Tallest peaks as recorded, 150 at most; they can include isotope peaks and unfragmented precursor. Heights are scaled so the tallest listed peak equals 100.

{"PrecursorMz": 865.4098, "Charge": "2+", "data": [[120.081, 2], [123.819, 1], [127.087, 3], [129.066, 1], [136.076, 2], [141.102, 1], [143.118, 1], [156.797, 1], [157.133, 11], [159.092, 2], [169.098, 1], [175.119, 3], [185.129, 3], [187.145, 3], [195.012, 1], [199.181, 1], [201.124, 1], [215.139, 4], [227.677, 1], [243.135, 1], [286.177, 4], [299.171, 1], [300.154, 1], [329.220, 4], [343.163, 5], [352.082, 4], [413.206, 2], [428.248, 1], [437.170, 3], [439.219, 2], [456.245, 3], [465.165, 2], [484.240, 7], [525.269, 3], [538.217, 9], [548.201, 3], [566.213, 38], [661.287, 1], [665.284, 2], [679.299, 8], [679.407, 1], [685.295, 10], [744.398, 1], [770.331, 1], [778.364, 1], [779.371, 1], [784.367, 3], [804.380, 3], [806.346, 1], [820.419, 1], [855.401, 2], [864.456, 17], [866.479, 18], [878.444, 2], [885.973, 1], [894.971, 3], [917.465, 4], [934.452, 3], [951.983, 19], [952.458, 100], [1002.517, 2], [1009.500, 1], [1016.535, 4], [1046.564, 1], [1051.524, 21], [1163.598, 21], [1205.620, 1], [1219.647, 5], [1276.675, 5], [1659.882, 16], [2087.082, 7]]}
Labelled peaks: 525.269 [y5], 685.295 [y6], 784.367 [y7], 855.401 [y8], 952.458 [y9], 1051.524 [y10], 215.139 [b2], 286.177 [b3], 437.170 [b4], 566.213 [b5], 679.299 [b6], 778.364 [b7], 934.452 [y9-H2O], 548.201 [b5-H2O], 661.287 [b6-H2O], 187.145 [a2], 538.217 [a5], 141.102 [internal-PA-CO], 157.133 [internal-LA-CO], 169.098 [internal-PA], 185.129 [internal-LA], 243.135 [internal-EI], 352.082 [internal-AC(triox)E], 465.165 [internal-LAC(triox)E], 120.081 [imm F]
Plausible peptides: {"TLAC(triox)EIVPAVC(cam)GSSFK": "fairly confident, 90%"}
Modifications: trioxidation on C4 and carbamidomethylation on C11
Elemental formula: C73H120N18O26S2
Calculated monoisotopic mass: 1728.8063 Da
Mass error: -0.7 ppm
Protein match: Elongation factor G 1 (fusA, Q9HWD2)
Protein's organism: Pseudomonas aeruginosa
Order not fixed by the main ion series: T1-L2, G12-K16

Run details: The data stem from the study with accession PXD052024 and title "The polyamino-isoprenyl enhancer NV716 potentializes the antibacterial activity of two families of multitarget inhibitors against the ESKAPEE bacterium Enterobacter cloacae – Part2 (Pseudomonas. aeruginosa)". This one is from Pseudomonas aeruginosa BWHPSA046. Target proteins of the cyclophostin/cyclipostin analog inhibitor probe CyC32yne were captured from a total lysate of Pseudomonas aeruginosa PAO1 by click-chemistry activity-based protein profiling. Probe-treated lysate was compared with a DMSO control lysate by label-free proteomics. Lysate (1 mg/mL) incubated with CyC32yne 200 µM or DMSO overnight; click reaction with desthiobiotin-PEG3-azide; acetone precipitation; streptavidin enrichment; in-gel trypsin digestion; nanoLC-MS/MS on Q Exactive Plus (HCD). Conditions of this sample: strain: PAO1; material: total cell lysate; extract: streptavidin enrichment of desthiobiotin-clicked proteins. enzyme=trypsin. Measurements were performed with Q Exactive Plus as the instrument. Processing: isotope clusters collapsed and converted to charge 1; other peaks left as measured.